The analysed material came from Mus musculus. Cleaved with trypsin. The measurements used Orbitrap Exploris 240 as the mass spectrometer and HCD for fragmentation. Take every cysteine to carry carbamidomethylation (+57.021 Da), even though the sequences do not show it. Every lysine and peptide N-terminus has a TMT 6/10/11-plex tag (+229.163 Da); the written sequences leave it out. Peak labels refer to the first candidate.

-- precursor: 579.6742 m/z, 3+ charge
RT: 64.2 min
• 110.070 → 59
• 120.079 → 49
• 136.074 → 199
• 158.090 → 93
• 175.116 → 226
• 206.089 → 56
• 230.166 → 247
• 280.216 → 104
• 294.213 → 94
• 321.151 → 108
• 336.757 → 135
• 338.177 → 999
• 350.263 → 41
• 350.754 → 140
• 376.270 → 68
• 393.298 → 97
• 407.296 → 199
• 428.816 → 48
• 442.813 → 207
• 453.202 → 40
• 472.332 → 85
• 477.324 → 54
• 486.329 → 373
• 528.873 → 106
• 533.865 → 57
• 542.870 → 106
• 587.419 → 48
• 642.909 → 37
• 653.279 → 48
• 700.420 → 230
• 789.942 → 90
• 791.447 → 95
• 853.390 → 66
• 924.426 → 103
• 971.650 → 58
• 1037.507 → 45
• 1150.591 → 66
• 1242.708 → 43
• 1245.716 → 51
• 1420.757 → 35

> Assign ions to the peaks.
  136.074 Imm-Y
  158.090 y1-NH3
  175.116 y1
  230.166 whole tag
  294.213 b1^2+
  321.151 y2-NH3
  338.177 y2
  350.754 b2^2+
  407.296 b3^2+
  442.813 b4^2+
  453.202 y3
  477.324 b5-H2O^2+
  486.329 b5^2+
  533.865 b6-H2O^2+
  542.870 b6^2+
  587.419 b1
  642.909 b8^2+
  653.279 y5
  700.420 b9^2+
  853.390 y7
  924.426 y8
  971.650 b5
  1037.507 y9
  1150.591 y10

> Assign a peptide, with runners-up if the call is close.
KLLASIAEDYR (confidence 0.99)

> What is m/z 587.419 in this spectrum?
The ion b1 accounts for m/z 587.419: the first residue (K), charge 1+.

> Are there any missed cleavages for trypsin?
Uncut after K1; total 1.

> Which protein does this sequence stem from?
GTPase-activating protein and VPS9 domain-containing protein 1 (Gapvd1, Q6PAR5), residues 1178 to 1188.

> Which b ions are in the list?
b1, b2, b3, b4, b5, b6, b8 and b9.